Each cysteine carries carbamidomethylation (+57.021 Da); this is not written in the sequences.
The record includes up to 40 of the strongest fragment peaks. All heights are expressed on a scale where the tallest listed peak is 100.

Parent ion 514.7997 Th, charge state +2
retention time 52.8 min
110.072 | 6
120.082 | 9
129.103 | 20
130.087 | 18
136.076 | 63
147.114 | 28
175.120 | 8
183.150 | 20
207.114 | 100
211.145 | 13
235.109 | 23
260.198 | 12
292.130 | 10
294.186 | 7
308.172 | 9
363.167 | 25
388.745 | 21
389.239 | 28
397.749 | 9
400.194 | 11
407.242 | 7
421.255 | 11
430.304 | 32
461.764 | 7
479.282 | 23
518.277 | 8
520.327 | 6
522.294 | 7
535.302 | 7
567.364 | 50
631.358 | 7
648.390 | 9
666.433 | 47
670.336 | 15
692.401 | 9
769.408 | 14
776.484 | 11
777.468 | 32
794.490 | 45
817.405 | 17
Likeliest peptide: AYQVHGLLK (secure, 99%)
Mods: none
Chemical formula: C48H77N13O12
Theoretical neutral mass: 1027.5815 Da
Share of listed intensity explained: 76%
Bonds covered: 7 of 8
Protein match: Small ribosomal subunit protein mS39 (PTCD3, Q96EY7)
Taxon: Homo sapiens
Neutral mass: 1027.585 Da
Residues whose order the peaks leave open: G6-L7
Assigned peaks:
110.072 | 6 = immonium H
120.082 | 9 = ?
129.103 | 20 = y1-H2O
130.087 | 18 = y1-NH3
136.076 | 63 = immonium Y
147.114 | 28 = y1
175.120 | 8 = ?
183.150 | 20 = ?
207.114 | 100 = a2
211.145 | 13 = ?
235.109 | 23 = b2
260.198 | 12 = y2
292.130 | 10 = int. YQ
294.186 | 7 = ?
308.172 | 9 = int. HGL
363.167 | 25 = b3
388.745 | 21 = ?
389.239 | 28 = y7-NH3²⁺
397.749 | 9 = y7²⁺
400.194 | 11 = ?
407.242 | 7 = int. VHGL
421.255 | 11 = int. HGLL
430.304 | 32 = y4
461.764 | 7 = ?
479.282 | 23 = y8²⁺
518.277 | 8 = ?
520.327 | 6 = ?
522.294 | 7 = ?
535.302 | 7 = ?
567.364 | 50 = y5
631.358 | 7 = ?
648.390 | 9 = ?
666.433 | 47 = y6
670.336 | 15 = ?
692.401 | 9 = ?
769.408 | 14 = b7
776.484 | 11 = ?
777.468 | 32 = y7-NH3
794.490 | 45 = y7
817.405 | 17 = ?

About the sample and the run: The origin of the sample is Homo sapiens. Fragmentation technique: HCD.